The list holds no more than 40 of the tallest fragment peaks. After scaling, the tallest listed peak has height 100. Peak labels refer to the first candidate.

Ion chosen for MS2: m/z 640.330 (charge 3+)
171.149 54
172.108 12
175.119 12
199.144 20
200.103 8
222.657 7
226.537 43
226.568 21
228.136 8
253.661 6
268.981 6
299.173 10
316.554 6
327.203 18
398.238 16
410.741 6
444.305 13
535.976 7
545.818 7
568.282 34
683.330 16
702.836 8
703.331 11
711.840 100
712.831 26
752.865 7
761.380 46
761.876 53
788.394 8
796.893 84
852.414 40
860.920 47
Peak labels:
y(1): 175.119
y(3): 444.305
y(3)^2: 222.657
y(12)^2: 683.330
y(13)^2: 711.840
y(14)^2: 761.380
y(15)^2: 796.893
y(16)^2: 860.920
b(2): 199.144
b(3): 327.203
b(4): 398.238
y(13)-18^2: 702.836
y(13)-17^2: 703.331
y(14)-17^2: 752.865
y(16)-17^2: 852.414
a(2): 171.149
int QA-28: 172.108
int QA: 200.103
int VQ: 228.136
int VQA: 299.173
y(14)^2 13C: 761.876
Ranking:
#1 VVQAVGGSVQSTC[Carbamidomethyl]SDIRR (0.90)
PTMs: carbamidomethylation on C13; Cleavages seen: 7 of 17; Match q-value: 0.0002

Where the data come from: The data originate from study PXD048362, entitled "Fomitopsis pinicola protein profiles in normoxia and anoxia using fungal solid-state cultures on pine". This sample is of Fomitopsis pinicola origin. Digestion of the proteins employed trypsin. Analysis was carried out on Orbitrap Exploris 480.